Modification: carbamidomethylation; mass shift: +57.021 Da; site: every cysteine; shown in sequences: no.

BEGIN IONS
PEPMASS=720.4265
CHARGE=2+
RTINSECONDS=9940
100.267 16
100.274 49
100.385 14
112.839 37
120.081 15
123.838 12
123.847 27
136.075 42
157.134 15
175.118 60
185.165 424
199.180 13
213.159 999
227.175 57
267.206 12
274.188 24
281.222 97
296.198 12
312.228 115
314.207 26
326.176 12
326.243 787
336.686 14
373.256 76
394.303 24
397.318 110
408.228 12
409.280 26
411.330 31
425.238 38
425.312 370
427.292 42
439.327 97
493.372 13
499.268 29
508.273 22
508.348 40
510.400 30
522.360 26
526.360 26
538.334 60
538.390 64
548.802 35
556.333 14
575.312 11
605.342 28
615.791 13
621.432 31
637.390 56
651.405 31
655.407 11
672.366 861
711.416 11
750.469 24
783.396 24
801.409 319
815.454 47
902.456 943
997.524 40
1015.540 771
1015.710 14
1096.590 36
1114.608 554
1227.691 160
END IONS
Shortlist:
#1 VLIVLTEPSDVVR: 0.99
Modifications: none; Molecular formula: C65H114N16O20; Calculated monoisotopic mass: 1438.8395 Da; Matched intensity: 88%; Bond coverage: 10 of 12; Stretches of unproven order: V1-L2, S9-D10
Assignments:
213.159	b2+
902.456	y8+
672.366	y6+
326.243	b3+
1015.540	y9+
1114.608	y10+
185.165	a2+
425.312	b4+
801.409	y7+
1227.691	y11+
397.318	a4+
439.327	internal LIVL
373.256	y3+
538.390	b5+
175.118	y1+
227.175	internal LI
427.292	internal IVLT
997.524	y9-H2O+
1096.590	y10-H2O+
548.802	y10-H2O++
621.432	b6-H2O+
510.400	a5+
499.268	y9-H2O++
605.342	y11-H2O++
314.207	internal VLT
750.469	b7-H2O+
274.188	y2+
783.396	y7-H2O+
508.273	y9++
336.686	y6++
199.180	internal LI-CO
296.198	internal VLT-H2O
575.312	y5+
711.416	precursor-H2O++

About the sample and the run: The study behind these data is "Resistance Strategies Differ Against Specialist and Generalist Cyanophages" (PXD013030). Sample conditions: organism: Synechococcus; treatment: uninfected. Digestion: trypsin. The measurements used Q Exactive as the mass spectrometer and HCD for fragmentation.